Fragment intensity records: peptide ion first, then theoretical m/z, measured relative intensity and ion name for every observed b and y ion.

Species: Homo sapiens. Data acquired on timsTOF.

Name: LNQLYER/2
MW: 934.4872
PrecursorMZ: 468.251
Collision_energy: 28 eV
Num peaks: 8
304.162 23 y2+
356.193 15 b3+
467.225 100 y3+
469.277 26 b4+
580.309 76 y4+
632.340 14 b5+
708.367 55 y5+
822.410 21 y6+

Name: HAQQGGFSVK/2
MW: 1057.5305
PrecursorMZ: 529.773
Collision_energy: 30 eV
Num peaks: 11
209.103 65 b2+
337.162 85 b3+
480.282 59 y4+
522.242 100 b5+
579.263 43 b6+
594.325 70 y6+
722.383 48 y7+
813.364 30 b8+
850.442 52 y8+
912.432 23 b9+
921.479 36 y9+

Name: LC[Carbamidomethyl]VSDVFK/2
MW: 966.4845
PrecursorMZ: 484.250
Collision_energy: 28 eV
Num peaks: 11
274.122 39 b2+
294.181 68 y2+
373.190 43 b3+
393.250 33 y3+
460.222 59 b4+
508.277 55 y4+
575.249 38 b5+
595.309 100 y5+
674.318 28 b6+
694.377 78 y6+
854.408 80 y7+

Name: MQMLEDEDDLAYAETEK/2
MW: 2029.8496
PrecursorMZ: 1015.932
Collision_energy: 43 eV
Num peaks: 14
260.106 38 b2+
377.203 86 y3+
504.231 90 b4+
506.246 94 y4+
577.283 30 y5+
633.273 100 b5+
740.346 53 y6+
748.300 40 b6+
811.383 51 y7+
924.467 59 y8+
1107.397 38 b9+
1154.521 38 y10+
1283.564 40 y11+
1454.581 79 b12+

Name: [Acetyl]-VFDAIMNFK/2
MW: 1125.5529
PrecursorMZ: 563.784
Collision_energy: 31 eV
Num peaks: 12
289.155 67 b2+
294.181 58 y2+
404.182 74 b3+
408.224 67 y3+
475.219 60 b4+
539.265 26 y4+
588.303 27 b5+
652.349 41 y5+
719.343 39 b6+
723.386 83 y6+
838.413 84 y7+
985.481 100 y8+